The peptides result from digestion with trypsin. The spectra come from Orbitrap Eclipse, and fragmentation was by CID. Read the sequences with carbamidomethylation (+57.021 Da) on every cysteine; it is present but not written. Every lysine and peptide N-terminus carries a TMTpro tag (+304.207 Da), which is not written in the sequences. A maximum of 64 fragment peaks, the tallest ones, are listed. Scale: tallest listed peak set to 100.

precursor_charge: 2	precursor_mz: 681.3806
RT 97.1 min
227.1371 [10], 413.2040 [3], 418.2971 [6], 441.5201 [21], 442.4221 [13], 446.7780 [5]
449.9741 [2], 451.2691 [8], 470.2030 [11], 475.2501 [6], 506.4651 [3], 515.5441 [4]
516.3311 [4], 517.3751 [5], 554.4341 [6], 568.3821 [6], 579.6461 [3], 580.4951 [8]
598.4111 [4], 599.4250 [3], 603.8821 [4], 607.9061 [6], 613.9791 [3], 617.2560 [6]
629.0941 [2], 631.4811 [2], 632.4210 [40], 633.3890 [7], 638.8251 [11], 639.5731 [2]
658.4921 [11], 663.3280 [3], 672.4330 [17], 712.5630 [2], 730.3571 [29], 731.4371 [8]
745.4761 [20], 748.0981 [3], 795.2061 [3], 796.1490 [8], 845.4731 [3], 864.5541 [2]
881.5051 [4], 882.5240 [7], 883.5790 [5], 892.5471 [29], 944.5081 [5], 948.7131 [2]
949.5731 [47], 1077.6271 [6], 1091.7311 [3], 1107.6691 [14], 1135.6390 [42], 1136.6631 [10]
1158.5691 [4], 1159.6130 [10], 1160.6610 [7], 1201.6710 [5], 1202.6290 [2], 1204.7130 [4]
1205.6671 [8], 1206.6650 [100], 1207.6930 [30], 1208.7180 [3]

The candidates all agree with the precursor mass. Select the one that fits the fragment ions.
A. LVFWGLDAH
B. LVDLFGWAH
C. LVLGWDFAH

It's B: LVDLFGWAH. Ion matches (b and y): 4 for A, 10 for B and 4 for C.

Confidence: 99%
What each peak is:
* 413.2040 = y3
* 418.2971 = b1
* 470.2030 = y4
* 475.2501 = int. VDLF
* 517.3751 = b2
* 730.3571 = y6
* 745.4761 = b4
* 864.5541 = a5
* 892.5471 = b5
* 949.5731 = b6
* 1135.6390 = b7
* 1206.6650 = b8